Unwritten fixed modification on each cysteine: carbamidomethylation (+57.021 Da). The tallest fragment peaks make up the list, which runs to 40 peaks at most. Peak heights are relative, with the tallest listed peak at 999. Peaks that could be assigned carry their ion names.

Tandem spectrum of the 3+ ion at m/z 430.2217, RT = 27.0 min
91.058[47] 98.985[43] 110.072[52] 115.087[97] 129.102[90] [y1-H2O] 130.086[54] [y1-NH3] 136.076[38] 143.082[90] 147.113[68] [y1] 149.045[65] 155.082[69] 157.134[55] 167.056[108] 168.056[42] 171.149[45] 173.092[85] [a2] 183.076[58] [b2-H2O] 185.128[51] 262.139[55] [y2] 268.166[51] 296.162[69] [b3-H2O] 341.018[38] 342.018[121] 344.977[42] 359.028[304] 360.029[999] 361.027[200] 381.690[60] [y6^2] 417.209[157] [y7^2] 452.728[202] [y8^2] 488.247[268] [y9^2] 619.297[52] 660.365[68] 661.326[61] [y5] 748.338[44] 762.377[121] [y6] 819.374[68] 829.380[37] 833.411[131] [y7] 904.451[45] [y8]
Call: EAIAAATNREDK - secure
Modifications: none
Error: +1.1 ppm
Share of listed intensity explained: 35%
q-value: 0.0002
Taxon: Segatella baroniae
Observed mass: 1287.643 Da

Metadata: The biological material was derived from Segatella baroniae B14. The sample: strain: B14; material: cells; medium: M2-B. The protease used was trypsin. Instrument = Q Exactive HF; fragmentation = HCD.